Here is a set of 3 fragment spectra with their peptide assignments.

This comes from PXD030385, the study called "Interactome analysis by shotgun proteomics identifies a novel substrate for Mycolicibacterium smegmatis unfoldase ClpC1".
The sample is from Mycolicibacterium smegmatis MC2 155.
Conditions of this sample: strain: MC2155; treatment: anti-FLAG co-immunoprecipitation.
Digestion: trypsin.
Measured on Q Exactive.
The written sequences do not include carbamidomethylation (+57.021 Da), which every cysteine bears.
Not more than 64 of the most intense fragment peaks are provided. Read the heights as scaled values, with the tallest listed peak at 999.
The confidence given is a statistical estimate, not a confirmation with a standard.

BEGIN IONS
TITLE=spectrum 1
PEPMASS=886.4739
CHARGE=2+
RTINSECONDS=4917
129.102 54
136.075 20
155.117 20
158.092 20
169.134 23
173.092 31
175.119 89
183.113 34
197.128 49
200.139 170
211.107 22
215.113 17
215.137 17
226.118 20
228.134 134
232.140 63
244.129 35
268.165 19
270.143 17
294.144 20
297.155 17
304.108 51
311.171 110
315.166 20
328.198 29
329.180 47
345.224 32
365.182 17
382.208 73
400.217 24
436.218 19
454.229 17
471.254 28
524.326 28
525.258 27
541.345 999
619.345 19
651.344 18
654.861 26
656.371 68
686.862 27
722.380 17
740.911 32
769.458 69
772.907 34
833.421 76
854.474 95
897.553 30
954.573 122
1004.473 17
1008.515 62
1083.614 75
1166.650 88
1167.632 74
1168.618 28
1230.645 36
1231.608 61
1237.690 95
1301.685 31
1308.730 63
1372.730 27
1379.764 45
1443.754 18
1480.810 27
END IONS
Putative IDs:
1. NLTAAAM[Oxidation]EGKLDPVIGR	secure, 99%
Formula: C75H130N22O25S
Theoretical neutral mass: 1770.9298 Da
Observed mass: 1770.933 Da
Peak assignments: 175.119 [y(1)], 232.140 [y(2)], 345.224 [y(3)], 541.345 [y(5)], 656.371 [y(6)], 769.458 [y(7)], 897.553 [y(8)], 954.573 [y(9)], 1083.614 [y(10)], 1230.645 [y(11)], 1301.685 [y(12)], 651.344 [y(12)++], 1372.730 [y(13)], 686.862 [y(13)++], 1443.754 [y(14)], 722.380 [y(14)++], 772.907 [y(15)++], 228.134 [b(2)], 329.180 [b(3)], 400.217 [b(4)], 471.254 [b(5)], 1231.608 [b(12)], 158.092 [y(1)-NH3], 215.113 [y(2)-NH3], 328.198 [y(3)-NH3], 524.326 [y(5)-NH3], 1166.650 [y(11)-CH4SO], 1237.690 [y(12)-CH4SO], 619.345 [y(12)-CH4SO++], 1308.730 [y(13)-CH4SO], 654.861 [y(13)-CH4SO++], 1379.764 [y(14)-CH4SO], 1480.810 [y(15)-CH4SO], 740.911 [y(15)-CH4SO++], 211.107 [b(2)-NH3], 311.171 [b(3)-H2O], 382.208 [b(4)-H2O], 454.229 [b(5)-NH3], 525.258 [b(6)-NH3], 200.139 [a(2)], 854.474 [prec-CH4SO++], 169.134 [internal PV-CO], 173.092 [internal TA], 197.128 [internal PV], 215.137 [internal LT], 226.118 [internal TAA-H2O], 244.129 [internal TAA], 297.155 [internal EGK-H2O], 315.166 [internal EGK]

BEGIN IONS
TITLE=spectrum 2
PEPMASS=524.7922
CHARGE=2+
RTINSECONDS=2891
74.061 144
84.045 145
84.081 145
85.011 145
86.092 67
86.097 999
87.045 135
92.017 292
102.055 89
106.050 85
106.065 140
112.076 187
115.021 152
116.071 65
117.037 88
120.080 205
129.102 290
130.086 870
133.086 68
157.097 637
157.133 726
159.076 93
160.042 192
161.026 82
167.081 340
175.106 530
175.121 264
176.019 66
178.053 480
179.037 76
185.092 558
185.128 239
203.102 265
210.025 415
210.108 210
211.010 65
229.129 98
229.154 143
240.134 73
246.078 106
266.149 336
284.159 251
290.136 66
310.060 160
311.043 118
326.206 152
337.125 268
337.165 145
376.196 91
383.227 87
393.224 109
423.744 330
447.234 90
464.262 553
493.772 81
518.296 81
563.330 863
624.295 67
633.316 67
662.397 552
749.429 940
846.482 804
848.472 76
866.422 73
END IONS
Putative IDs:
1. TTPSVVAFAR	secure, 99%
Formula: C47H77N13O14
Theoretical neutral mass: 1047.5713 Da
Observed mass: 1047.570 Da
Peak assignments: 175.121 [y(1)], 393.224 [y(3)], 464.262 [y(4)], 563.330 [y(5)], 662.397 [y(6)], 749.429 [y(7)], 846.482 [y(8)], 423.744 [y(8)++], 203.102 [b(2)], 229.129 [y(2)-NH3], 376.196 [y(3)-NH3], 447.234 [y(4)-NH3], 185.092 [b(2)-H2O], 74.061 [a(1)], 175.106 [a(2)], 266.149 [internal PSV-H2O], 284.159 [internal PSV], 383.227 [internal PSVV], 120.080 [imm(F)]

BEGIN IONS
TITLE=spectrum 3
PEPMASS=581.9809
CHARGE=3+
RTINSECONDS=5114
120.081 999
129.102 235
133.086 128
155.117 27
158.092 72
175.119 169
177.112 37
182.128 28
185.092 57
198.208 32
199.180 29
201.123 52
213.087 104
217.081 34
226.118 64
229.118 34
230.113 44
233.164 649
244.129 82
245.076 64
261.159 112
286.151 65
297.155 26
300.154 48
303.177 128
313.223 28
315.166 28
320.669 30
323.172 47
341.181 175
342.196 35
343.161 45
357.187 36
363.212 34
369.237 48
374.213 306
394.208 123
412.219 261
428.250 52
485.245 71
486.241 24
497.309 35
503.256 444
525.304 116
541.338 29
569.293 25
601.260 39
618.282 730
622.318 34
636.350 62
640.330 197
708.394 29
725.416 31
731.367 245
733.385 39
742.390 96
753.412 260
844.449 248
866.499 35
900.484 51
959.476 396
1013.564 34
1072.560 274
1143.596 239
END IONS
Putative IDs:
1. FLPDKAIDLIDEAGAR	secure, 99%
Formula: C78H126N20O25
Theoretical neutral mass: 1742.9203 Da
Observed mass: 1742.921 Da
Peak assignments: 175.119 [y(1)], 303.177 [y(3)], 374.213 [y(4)], 503.256 [y(5)], 618.282 [y(6)], 731.367 [y(7)], 844.449 [y(8)], 959.476 [y(9)], 1072.560 [y(10)], 1143.596 [y(11)], 636.350 [y(12)++], 742.390 [y(14)++], 261.159 [b(2)], 900.484 [b(8)], 1013.564 [b(9)], 158.092 [y(1)-NH3], 286.151 [y(3)-NH3], 357.187 [y(4)-NH3], 485.245 [y(5)-H2O], 601.260 [y(6)-NH3], 733.385 [y(14)-H2O++], 233.164 [a(2)], 185.092 [internal PD-CO], 201.123 [internal ID-CO], 213.087 [internal PD], 217.081 [internal DE-CO], 229.118 [internal ID], 244.129 [internal DK], 245.076 [internal DE], 300.154 [internal AID], 313.223 [internal KAI], 315.166 [internal DKA], 341.181 [internal PDK], 412.219 [internal PDKA], 428.250 [internal DKAI], 525.304 [internal PDKAI], 640.330 [internal PDKAID], 120.081 [imm(F)]